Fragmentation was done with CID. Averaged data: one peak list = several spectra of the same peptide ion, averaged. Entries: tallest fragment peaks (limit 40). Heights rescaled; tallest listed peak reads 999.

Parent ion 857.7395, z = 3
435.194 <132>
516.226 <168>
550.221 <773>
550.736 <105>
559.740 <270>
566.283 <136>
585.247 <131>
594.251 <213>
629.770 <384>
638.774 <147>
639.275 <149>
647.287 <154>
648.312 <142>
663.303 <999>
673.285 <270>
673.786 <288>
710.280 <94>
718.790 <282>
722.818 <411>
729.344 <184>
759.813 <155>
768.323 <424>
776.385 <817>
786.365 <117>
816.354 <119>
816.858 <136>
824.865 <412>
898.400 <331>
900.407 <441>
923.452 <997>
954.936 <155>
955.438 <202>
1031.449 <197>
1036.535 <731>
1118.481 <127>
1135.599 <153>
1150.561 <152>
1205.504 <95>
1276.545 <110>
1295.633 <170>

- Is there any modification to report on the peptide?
  Yes, specifically carbamidomethylation on C13.

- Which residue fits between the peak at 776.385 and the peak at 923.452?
  Observed 147.067, residue mass 147.068, matched to phenylalanine (F).

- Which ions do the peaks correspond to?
  435.19 -> y(3); 550.22 -> y(4); 663.30 -> y(5); 776.39 -> y(6); 923.45 -> y(7); 1036.54 -> y(8); 1135.60 -> y(9); 1295.63 -> y(10); 648.31 -> y(10)++; 566.28 -> b(5); 729.34 -> b(6); 786.37 -> b(7); 900.41 -> b(8); 1031.45 -> b(9); 516.23 -> b(9)++; 1118.48 -> b(10); 559.74 -> b(10)++; 1205.50 -> b(11); 1276.55 -> b(12); 638.77 -> b(12)++; 718.79 -> b(13)++; 768.32 -> b(14)++; 824.87 -> b(15)++; 898.40 -> b(16)++; 954.94 -> b(17)++; 550.74 -> b(10)-H2O++; 594.25 -> b(11)-H2O++; 629.77 -> b(12)-H2O++; 710.28 -> b(13)-NH3++; 759.81 -> b(14)-NH3++; 816.35 -> b(15)-NH3++; 639.28 -> b(12)++ M+1; 816.86 -> b(15)-NH3++ M+1; 955.44 -> b(17)++ M+1

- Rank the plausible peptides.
  HVLSEYGNMSSAC(+57.02)VLFILDEMR
Confidence in the match: firm
Close rivals: none

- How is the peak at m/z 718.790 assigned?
  Ion: b(13)++. m/z: 718.790. Corresponds to the first 13 residues (HVLSEYGNMSSAC), charge 2+.

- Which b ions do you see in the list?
  b5, b6, b7, b8, b9, b10, b11, b12, b13, b14, b15, b16 and b17.